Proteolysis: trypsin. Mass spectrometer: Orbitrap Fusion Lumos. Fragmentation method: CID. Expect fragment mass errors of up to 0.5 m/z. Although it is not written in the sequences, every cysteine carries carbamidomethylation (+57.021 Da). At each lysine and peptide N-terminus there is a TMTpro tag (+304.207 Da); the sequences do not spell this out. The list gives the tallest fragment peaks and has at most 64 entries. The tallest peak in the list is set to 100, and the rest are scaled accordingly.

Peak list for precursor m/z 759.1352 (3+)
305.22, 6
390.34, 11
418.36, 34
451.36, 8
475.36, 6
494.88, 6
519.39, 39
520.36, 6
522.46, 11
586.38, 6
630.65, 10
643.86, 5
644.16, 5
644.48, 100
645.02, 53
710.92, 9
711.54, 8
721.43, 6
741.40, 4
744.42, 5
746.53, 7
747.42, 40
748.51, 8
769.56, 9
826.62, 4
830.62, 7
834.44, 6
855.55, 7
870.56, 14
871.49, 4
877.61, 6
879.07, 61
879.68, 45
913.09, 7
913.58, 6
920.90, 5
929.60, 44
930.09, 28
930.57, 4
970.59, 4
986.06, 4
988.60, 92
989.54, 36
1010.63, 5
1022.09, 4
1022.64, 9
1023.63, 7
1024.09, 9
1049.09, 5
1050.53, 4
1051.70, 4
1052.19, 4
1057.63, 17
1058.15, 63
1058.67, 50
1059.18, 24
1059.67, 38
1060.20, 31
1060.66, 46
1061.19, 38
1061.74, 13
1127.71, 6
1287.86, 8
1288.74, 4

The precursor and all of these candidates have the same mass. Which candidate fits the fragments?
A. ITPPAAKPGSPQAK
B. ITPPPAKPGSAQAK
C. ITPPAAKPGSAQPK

Option A. Per candidate, the matched b and y ions number 19 for A, 10 for B and 17 for C.

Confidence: almost certain, 99%
Interpreted peaks:
451.36 y1
522.46 y2
747.42 y4
834.44 y5
988.60 y7
494.88 y7²⁺
710.92 y8²⁺
746.53 y9²⁺
830.62 y11²⁺
879.07 y12²⁺
929.60 y13²⁺
418.36 b1
519.39 b2
855.55 b6
1287.86 b7
644.48 b7²⁺
721.43 b9²⁺
877.61 b12²⁺
913.09 b13²⁺
970.59 y7-H2O
390.34 a1
520.36 b2 M+1
748.51 y4 M+1
989.54 y7 M+1
1288.74 b7 M+1